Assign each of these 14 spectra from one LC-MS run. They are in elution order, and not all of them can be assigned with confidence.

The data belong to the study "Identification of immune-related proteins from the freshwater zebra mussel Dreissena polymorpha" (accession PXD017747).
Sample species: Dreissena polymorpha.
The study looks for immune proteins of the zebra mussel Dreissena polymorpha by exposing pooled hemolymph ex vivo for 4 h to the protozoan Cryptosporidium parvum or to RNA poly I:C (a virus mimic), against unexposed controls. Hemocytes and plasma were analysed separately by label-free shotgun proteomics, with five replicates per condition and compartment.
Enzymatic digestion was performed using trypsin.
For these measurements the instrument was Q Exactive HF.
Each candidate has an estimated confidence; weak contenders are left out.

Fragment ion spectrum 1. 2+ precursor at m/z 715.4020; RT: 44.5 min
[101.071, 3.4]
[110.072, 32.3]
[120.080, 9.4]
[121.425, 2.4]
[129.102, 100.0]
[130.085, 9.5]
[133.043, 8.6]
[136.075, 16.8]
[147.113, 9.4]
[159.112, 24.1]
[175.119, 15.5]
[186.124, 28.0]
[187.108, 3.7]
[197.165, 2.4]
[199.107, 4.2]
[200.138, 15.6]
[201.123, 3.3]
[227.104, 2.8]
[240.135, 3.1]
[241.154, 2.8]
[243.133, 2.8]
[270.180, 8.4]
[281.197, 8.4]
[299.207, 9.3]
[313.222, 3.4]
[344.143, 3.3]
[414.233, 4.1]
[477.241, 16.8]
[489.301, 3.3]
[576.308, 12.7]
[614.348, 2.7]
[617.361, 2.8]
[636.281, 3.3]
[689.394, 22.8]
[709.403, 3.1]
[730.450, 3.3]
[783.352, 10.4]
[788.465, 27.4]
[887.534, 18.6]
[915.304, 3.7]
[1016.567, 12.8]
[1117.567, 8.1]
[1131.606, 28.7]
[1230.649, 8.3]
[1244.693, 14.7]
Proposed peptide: GKIN[Deamidated]DIVLVGGSTR
Assignment confidence: 99%
Close rivals: none in contention
Explained intensity: 39%
Cleavages seen: 8 of 13
Neutral mass: 1428.789 Da
Explained peaks: 175.119 -> y1; 186.124 -> b2; 270.180 -> internal LVG; 281.197 -> b3-18; 299.207 -> b3; 344.143 -> internal IN[Deamidated]D; 414.233 -> b4; 477.241 -> y5; 576.308 -> y6; 689.394 -> y7; 788.465 -> y8; 1016.567 -> y10; 1131.606 -> y11; 1244.693 -> y12

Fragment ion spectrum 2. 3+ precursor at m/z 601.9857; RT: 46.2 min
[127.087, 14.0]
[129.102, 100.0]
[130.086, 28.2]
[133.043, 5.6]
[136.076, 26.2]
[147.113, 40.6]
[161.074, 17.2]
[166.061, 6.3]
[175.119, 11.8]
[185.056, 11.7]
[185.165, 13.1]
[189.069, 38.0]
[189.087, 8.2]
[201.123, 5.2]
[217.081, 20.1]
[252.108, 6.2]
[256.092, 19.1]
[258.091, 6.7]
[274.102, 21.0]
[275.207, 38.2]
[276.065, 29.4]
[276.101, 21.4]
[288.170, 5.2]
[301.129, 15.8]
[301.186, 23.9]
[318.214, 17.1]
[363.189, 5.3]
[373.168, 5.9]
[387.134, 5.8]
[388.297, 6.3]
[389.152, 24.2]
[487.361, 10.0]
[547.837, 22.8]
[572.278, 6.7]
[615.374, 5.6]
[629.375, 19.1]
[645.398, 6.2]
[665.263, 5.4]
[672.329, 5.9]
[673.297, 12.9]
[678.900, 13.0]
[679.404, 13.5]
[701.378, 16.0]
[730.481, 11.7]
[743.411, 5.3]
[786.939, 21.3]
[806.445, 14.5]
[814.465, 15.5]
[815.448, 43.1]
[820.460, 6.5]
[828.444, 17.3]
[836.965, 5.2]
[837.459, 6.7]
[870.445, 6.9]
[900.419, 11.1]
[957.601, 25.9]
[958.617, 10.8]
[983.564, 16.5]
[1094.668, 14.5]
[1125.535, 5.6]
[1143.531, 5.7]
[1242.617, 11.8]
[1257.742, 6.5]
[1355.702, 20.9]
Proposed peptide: no reliable match
Neutral mass: 1802.935 Da

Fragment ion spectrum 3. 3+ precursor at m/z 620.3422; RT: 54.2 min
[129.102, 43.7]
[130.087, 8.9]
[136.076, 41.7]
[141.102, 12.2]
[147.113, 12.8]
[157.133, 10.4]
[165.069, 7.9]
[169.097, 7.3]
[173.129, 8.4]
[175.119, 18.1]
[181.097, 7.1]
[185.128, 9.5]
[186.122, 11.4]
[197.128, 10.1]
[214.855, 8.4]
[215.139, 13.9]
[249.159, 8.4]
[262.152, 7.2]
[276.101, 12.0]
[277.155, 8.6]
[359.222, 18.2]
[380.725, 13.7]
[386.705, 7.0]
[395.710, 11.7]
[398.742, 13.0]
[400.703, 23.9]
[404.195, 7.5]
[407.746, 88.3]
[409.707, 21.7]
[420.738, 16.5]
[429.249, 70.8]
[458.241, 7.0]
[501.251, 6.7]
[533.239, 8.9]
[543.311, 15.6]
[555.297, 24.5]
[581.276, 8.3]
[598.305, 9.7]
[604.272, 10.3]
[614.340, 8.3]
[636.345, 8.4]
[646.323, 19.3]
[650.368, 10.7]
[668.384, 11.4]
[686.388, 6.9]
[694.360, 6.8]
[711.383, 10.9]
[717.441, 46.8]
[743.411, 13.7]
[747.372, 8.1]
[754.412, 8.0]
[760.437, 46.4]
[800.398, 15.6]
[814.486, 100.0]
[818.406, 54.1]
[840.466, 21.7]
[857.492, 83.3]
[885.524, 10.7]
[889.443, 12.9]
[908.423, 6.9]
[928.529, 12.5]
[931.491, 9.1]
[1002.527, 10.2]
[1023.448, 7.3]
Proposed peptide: M[Oxidation]QKEITALAPPTMK[Carbamyl]IK
Assignment confidence: 90%
Close rivals: none in contention
Explained intensity: 53%
Cleavages seen: 10 of 15
Neutral mass: 1858.005 Da
Explained peaks: 129.102 -> y1-18; 130.087 -> y1-17; 141.102 -> internal AP-28; 147.113 -> y1; 157.133 -> internal AL-28; 169.097 -> internal AP; 185.128 -> internal AL; 197.128 -> internal IT-18; 215.139 -> internal IT; 276.101 -> b2; 380.725 -> y6^2+; 400.703 -> b7-18^2+; 404.195 -> b3; 409.707 -> b7^2+; 420.738 -> y7-17^2+; 429.249 -> y7^2+; 501.251 -> internal PTMK[Carbamyl]; 533.239 -> b4; 598.305 -> internal PPTMK[Carbamyl]; 614.340 -> precursor-18^3+; 646.323 -> b5; 711.383 -> internal PPTMK[Carbamyl]I; 743.411 -> y6-17; 747.372 -> b6; 754.412 -> b7-64; 760.437 -> y6; 800.398 -> b7-18; 818.406 -> b7; 840.466 -> y7-17; 857.492 -> y7; 928.529 -> y8; 931.491 -> b8; 1002.527 -> b9

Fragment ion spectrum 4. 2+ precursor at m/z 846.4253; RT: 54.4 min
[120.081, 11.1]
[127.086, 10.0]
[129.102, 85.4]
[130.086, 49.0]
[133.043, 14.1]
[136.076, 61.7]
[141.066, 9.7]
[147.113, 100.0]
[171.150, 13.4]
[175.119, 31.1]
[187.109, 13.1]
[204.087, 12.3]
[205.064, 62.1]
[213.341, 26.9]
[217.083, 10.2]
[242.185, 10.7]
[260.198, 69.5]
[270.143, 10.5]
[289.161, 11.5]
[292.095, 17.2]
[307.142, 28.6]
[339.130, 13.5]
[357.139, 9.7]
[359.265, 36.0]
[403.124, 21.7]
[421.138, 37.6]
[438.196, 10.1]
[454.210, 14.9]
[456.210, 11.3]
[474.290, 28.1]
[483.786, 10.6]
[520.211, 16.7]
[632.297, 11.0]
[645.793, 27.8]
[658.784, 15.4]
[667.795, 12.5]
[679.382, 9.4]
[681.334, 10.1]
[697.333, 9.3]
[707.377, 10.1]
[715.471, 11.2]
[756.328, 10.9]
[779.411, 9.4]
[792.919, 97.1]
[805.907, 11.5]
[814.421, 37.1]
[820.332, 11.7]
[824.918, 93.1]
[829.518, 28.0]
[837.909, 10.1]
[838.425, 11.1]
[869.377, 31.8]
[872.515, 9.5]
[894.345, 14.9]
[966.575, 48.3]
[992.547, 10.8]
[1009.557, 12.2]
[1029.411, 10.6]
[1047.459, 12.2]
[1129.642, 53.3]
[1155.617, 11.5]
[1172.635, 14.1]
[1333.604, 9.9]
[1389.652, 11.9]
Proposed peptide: M[Oxidation]GSEVYHNLK[Carbamyl]DVIK
Assignment confidence: 35%
Close rivals: none in contention
Neutral mass: 1690.836 Da
Explained peaks: 129.102 -> y1-18; 130.086 -> y1-17; 136.076 -> immonium Y; 141.066 -> b2-64; 147.113 -> y1; 205.064 -> b2; 242.185 -> y2-18; 260.198 -> y2; 292.095 -> b3; 357.139 -> b4-64; 359.265 -> y3; 403.124 -> b4-18; 421.138 -> b4; 456.210 -> b5-64; 474.290 -> y4; 520.211 -> b5; 658.784 -> b11-17^2+; 756.328 -> b7-64; 814.421 -> precursor-64^2+; 820.332 -> b7; 837.909 -> precursor-17^2+; 872.515 -> y7; 992.547 -> y8-17; 1047.459 -> b9; 1155.617 -> y9-17; 1172.635 -> y9; 1333.604 -> b11

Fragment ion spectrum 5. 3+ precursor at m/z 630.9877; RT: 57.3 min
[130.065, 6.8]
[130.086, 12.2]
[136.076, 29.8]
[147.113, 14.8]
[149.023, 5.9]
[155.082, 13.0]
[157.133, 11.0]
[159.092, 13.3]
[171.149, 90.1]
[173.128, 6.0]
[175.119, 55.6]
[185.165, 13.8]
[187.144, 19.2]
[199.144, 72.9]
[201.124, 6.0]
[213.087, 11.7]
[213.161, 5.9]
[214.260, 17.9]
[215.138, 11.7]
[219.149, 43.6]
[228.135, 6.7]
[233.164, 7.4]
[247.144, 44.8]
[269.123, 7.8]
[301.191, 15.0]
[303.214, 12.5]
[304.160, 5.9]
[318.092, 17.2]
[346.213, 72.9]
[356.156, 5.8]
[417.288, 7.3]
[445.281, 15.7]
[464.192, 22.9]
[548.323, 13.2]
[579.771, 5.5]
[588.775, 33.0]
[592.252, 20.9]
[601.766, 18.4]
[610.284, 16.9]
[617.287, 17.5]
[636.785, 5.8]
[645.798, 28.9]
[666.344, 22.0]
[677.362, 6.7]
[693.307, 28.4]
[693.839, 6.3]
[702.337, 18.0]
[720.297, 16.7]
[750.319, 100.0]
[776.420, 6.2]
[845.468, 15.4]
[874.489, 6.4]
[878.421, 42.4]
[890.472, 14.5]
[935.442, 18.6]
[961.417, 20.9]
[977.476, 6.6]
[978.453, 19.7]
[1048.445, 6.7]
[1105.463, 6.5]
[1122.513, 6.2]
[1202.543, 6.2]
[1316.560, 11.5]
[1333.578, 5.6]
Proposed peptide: not identified
Neutral mass: 1889.941 Da

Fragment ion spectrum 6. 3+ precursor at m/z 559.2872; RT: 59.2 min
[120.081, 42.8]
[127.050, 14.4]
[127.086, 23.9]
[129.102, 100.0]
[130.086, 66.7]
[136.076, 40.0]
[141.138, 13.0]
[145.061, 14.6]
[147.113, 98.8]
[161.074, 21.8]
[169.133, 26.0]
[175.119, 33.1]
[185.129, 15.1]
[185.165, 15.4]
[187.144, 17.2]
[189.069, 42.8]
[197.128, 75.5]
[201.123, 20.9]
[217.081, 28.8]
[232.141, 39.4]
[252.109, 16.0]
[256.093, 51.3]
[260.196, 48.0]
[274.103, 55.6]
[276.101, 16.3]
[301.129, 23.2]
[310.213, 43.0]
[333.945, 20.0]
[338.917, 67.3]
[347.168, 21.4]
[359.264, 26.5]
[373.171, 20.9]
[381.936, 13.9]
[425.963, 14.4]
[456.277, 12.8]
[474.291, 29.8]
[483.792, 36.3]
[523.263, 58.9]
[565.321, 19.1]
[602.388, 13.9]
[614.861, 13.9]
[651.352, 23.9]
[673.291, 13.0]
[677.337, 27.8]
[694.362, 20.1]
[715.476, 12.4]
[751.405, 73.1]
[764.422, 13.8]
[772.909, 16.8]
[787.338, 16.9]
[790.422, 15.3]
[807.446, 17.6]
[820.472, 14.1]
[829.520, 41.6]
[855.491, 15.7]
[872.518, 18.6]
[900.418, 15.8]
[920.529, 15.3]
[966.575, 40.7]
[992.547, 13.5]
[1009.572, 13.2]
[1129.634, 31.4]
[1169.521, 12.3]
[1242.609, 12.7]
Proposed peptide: unassigned
Neutral mass: 1674.840 Da

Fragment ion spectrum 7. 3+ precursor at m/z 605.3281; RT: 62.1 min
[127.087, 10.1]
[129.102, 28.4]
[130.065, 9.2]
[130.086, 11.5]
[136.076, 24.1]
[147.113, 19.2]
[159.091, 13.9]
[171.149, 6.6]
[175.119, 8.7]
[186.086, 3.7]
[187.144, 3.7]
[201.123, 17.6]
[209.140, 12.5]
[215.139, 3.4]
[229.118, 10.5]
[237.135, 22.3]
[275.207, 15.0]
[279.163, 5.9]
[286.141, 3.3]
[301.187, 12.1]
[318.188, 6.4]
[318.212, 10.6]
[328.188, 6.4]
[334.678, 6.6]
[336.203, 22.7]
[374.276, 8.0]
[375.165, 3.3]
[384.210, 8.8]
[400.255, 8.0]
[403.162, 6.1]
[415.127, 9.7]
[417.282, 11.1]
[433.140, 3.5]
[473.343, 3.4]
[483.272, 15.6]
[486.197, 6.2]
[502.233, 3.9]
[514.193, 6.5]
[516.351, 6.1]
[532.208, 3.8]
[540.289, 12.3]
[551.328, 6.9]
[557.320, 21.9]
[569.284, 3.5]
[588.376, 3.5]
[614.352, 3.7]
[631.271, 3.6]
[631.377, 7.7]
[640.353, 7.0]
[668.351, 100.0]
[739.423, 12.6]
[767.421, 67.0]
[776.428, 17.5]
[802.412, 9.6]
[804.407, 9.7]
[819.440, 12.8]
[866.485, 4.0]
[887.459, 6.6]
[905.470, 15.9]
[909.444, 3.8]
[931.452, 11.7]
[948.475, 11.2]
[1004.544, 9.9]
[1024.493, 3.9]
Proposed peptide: HVVFGQVVEGMDVVK[Carbamyl]K
Assignment confidence: 90%
Close rivals: none in contention
Explained intensity: 67%
Cleavages seen: 13 of 15
Neutral mass: 1812.962 Da
Explained peaks: 129.102 -> y1-18; 130.086 -> y1-17; 147.113 -> y1; 186.086 -> internal GQ; 201.123 -> internal VE-28; 209.140 -> a2; 229.118 -> internal VE; 237.135 -> b2; 286.141 -> internal VEG; 301.187 -> y2-17; 318.188 -> b3-18; 318.212 -> y2; 328.188 -> internal VVE; 334.678 -> b6^2+; 336.203 -> b3; 384.210 -> b7^2+; 400.255 -> y3-17; 403.162 -> internal GMDV; 417.282 -> y3; 433.140 -> internal EGMD; 483.272 -> b4; 516.351 -> y4; 540.289 -> b5; 614.352 -> y5-17; 631.377 -> y5; 640.353 -> a6; 668.351 -> b6; 739.423 -> a7; 767.421 -> b7; 802.412 -> y7-17; 819.440 -> y7; 866.485 -> b8; 931.452 -> y8-17; 948.475 -> y8

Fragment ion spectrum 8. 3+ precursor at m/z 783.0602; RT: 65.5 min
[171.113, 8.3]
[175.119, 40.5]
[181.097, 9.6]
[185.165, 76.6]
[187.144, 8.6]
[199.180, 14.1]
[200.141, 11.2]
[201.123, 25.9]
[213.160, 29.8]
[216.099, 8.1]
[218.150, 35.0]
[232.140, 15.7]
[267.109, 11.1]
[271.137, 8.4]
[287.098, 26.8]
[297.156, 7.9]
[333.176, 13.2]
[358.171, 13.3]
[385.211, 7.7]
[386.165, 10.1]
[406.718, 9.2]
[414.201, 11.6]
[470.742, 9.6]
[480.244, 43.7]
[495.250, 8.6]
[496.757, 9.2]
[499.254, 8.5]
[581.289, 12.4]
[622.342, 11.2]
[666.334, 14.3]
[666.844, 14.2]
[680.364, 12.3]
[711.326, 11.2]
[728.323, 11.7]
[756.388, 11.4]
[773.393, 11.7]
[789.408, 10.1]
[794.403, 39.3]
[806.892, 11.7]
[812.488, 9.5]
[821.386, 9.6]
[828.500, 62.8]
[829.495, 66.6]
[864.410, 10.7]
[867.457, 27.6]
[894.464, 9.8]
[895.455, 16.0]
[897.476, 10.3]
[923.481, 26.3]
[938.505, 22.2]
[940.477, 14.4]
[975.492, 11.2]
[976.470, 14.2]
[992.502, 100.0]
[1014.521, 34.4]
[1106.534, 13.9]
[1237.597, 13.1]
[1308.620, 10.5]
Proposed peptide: unknown
Neutral mass: 2346.159 Da

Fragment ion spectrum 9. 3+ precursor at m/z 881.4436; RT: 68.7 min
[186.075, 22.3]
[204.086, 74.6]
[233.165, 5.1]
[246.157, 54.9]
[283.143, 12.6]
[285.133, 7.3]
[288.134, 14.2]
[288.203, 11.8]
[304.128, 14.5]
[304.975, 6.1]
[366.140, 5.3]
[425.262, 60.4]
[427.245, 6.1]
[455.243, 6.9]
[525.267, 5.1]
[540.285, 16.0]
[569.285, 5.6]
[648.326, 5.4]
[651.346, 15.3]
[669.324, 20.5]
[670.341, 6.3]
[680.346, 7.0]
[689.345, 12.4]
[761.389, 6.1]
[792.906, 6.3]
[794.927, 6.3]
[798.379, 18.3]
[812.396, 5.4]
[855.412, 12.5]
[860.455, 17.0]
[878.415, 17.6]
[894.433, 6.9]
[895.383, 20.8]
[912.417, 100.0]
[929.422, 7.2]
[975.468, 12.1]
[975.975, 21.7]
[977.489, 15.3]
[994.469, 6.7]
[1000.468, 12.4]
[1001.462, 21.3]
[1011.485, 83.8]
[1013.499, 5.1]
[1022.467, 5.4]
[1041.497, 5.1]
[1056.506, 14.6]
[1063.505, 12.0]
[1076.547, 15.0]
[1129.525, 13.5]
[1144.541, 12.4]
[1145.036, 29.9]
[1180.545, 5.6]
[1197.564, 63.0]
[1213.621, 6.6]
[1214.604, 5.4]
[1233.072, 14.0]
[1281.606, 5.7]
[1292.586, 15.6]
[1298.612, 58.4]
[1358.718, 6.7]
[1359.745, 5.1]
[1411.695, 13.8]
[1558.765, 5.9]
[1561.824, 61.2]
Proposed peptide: no confident match
Neutral mass: 2641.309 Da

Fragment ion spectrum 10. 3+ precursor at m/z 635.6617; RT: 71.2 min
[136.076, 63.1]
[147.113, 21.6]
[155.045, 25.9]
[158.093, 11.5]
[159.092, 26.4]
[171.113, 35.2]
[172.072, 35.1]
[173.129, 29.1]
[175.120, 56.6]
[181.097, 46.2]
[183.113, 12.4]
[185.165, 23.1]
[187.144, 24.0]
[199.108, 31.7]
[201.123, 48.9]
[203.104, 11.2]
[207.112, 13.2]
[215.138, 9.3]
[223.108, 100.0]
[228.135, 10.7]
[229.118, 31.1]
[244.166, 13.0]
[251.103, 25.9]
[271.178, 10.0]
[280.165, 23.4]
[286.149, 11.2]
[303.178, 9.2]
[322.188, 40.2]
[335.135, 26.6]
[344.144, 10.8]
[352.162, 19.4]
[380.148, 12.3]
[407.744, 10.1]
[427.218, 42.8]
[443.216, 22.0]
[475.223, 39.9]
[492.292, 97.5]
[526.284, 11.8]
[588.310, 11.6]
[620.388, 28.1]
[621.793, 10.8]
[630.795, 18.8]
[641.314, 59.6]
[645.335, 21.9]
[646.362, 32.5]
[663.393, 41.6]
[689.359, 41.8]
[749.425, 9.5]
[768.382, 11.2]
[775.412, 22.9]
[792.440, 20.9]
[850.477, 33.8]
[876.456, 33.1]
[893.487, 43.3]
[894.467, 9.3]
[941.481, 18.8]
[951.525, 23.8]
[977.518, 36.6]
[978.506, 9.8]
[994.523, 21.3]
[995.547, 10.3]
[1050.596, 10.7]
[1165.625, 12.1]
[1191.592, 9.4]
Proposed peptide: none found
Neutral mass: 1903.963 Da

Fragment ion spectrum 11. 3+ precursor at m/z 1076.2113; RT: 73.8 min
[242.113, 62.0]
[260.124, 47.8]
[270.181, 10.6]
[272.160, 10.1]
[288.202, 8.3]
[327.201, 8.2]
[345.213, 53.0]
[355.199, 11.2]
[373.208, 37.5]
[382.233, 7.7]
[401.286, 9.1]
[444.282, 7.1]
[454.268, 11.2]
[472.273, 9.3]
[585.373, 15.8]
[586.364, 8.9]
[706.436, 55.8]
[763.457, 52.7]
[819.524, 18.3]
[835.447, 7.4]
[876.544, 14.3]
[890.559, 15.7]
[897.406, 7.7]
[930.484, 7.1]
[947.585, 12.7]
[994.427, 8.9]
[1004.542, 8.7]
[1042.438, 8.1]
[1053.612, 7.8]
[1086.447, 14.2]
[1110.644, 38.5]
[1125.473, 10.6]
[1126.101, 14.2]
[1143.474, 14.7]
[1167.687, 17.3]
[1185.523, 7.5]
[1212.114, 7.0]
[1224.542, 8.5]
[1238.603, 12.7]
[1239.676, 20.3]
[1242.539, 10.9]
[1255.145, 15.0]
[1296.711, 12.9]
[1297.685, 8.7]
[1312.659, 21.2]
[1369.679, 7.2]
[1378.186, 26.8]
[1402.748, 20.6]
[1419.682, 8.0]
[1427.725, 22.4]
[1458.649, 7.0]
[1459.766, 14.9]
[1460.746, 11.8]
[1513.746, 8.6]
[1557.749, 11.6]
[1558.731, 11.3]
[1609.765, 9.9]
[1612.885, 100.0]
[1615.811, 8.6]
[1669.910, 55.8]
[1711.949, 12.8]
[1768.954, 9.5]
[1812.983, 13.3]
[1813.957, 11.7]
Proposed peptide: TTGIVMDSGDGVSH[Carbamidomethyl]TVPIYEGYALPHAILR
Assignment confidence: 60%
Close rivals: TTGIVMDSGDGVSHTVPIYE[Carbamidomethyl]GYALPHAILR (5%)
Neutral mass: 3225.612 Da
Explained peaks for the first candidate: 242.113 -> b3-18; 260.124 -> b3; 270.181 -> internal GIV; 272.160 -> internal TGI; 288.202 -> y2; 345.213 -> y6-17^2+; 355.199 -> b4-18; 373.208 -> b4; 401.286 -> y3; 444.282 -> a5; 454.268 -> b5-18; 472.273 -> b5; 706.436 -> y6; 819.524 -> y7; 890.559 -> y8; 1053.612 -> y9; 1110.644 -> y10; 1239.676 -> y11; 1255.145 -> y23^2+; 1312.659 -> y24^2+; 1369.679 -> y25-17^2+; 1378.186 -> y25^2+; 1402.748 -> y12; 1427.725 -> y26^2+; 1612.885 -> y14; 1711.949 -> y15; 1812.983 -> y16

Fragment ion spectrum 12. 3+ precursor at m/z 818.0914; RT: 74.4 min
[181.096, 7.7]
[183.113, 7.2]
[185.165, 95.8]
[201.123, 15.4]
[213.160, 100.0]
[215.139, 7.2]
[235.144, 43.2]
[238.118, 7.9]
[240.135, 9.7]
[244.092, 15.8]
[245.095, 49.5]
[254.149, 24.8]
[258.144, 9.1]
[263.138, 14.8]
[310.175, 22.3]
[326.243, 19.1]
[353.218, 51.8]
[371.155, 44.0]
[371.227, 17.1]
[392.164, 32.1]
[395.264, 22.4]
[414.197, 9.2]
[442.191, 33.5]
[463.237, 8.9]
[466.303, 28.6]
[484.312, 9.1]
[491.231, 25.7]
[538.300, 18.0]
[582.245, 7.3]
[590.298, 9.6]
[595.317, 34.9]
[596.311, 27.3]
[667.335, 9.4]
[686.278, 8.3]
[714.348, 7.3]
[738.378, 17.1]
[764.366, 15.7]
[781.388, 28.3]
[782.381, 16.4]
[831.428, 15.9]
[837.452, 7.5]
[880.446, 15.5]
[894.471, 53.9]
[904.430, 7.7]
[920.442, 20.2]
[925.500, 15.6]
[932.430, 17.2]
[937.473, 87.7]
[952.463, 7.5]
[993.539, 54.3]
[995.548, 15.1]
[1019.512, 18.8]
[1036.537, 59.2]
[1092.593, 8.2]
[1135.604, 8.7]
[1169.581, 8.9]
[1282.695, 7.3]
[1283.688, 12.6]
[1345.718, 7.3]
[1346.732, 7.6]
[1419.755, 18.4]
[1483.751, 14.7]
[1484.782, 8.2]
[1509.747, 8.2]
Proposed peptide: unknown
Neutral mass: 2451.252 Da

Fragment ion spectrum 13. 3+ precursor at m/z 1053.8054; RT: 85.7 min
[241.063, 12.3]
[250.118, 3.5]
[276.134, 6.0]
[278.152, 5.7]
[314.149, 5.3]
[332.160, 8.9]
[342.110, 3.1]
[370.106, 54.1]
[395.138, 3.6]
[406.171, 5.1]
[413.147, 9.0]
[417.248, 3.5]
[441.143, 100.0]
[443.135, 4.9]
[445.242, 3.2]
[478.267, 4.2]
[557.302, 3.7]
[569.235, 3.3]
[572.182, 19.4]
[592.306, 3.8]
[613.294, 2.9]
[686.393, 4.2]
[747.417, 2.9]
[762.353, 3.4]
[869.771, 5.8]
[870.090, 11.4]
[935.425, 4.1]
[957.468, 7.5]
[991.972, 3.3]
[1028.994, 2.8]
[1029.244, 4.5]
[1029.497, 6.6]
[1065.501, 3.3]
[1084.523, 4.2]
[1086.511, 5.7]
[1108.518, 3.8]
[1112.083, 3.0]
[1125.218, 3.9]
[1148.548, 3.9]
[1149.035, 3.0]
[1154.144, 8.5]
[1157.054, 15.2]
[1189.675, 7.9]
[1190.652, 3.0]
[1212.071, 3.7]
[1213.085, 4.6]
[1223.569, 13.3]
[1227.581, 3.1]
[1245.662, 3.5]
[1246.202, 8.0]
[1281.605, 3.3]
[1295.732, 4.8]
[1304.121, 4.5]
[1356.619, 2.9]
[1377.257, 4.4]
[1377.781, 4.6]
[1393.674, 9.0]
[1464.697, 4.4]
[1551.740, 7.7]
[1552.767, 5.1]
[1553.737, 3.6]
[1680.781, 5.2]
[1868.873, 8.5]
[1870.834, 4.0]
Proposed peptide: C[Pyro-carbamidomethyl]PEAMFQPSFLGMESAGIHETTYNSIMK
Assignment confidence: 75%
Close rivals: none in contention
Neutral mass: 3158.394 Da
Explained peaks: 241.063 -> b2; 276.134 -> internal FQ; 278.152 -> y2; 314.149 -> internal PSF-18; 332.160 -> internal PSF; 342.110 -> a3; 370.106 -> b3; 413.147 -> a4; 441.143 -> b4; 445.242 -> internal PSFL; 478.267 -> y4; 572.182 -> b5; 592.306 -> y5; 957.468 -> y8; 1086.511 -> y9; 1108.518 -> y20^2+; 1157.054 -> y21^2+; 1212.071 -> y22-18^2+; 1223.569 -> y10; 1393.674 -> y12; 1551.740 -> y14; 1680.781 -> y15

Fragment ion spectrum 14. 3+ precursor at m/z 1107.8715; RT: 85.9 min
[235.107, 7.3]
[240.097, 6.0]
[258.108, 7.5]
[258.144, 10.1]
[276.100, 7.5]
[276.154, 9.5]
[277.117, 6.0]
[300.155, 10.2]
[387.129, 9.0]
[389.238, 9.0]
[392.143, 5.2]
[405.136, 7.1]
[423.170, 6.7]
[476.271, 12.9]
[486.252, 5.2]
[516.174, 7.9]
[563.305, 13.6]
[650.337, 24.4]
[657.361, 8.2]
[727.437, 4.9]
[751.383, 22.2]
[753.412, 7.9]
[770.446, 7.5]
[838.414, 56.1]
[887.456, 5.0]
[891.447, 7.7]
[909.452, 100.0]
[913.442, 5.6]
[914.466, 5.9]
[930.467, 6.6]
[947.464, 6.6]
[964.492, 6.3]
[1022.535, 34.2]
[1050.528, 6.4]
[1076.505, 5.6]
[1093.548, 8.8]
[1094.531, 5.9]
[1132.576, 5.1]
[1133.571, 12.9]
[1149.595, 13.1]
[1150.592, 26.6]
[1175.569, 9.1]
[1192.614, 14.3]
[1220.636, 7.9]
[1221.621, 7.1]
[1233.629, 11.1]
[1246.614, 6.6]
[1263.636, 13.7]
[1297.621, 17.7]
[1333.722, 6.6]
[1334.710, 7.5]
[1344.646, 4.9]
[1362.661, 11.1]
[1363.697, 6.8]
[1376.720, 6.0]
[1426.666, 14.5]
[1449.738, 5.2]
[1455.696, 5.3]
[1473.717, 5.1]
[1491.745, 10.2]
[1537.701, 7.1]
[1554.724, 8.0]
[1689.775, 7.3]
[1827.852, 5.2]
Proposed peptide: DIKEK[Carbamyl]LC[Carbamidomethyl]YVALDFEQEM[Oxidation]QIASTSSSLEK
Assignment confidence: 75%
Close rivals: DIK[Carbamyl]EKLC[Carbamidomethyl]YVALDFEQEM[Oxidation]QIASTSSSLEK (10%)
Neutral mass: 3320.593 Da
Explained peaks for the first candidate: 240.097 -> internal EQ-18; 258.108 -> internal EQ; 258.144 -> y2-18; 276.100 -> internal M[Oxidation]Q; 276.154 -> y2; 277.117 -> internal FE; 300.155 -> internal ALD; 389.238 -> y3; 392.143 -> internal DFE; 423.170 -> internal C[Carbamidomethyl]YV; 476.271 -> y4; 486.252 -> b4; 563.305 -> y5; 650.337 -> y6; 657.361 -> b5; 751.383 -> y7; 753.412 -> b6-17; 770.446 -> b6; 838.414 -> y8; 891.447 -> y9-18; 909.452 -> y9; 913.442 -> b7-17; 930.467 -> b7; 1022.535 -> y10; 1076.505 -> b8-17; 1093.548 -> b8; 1132.576 -> y11-18; 1133.571 -> y11-17; 1150.592 -> y11; 1175.569 -> b9-17; 1192.614 -> b9; 1233.629 -> y12-64; 1246.614 -> b10-17; 1263.636 -> b10; 1297.621 -> y12; 1376.720 -> b11; 1426.666 -> y13; 1473.717 -> b12-18; 1491.745 -> b12; 1537.701 -> y14-17; 1554.724 -> y14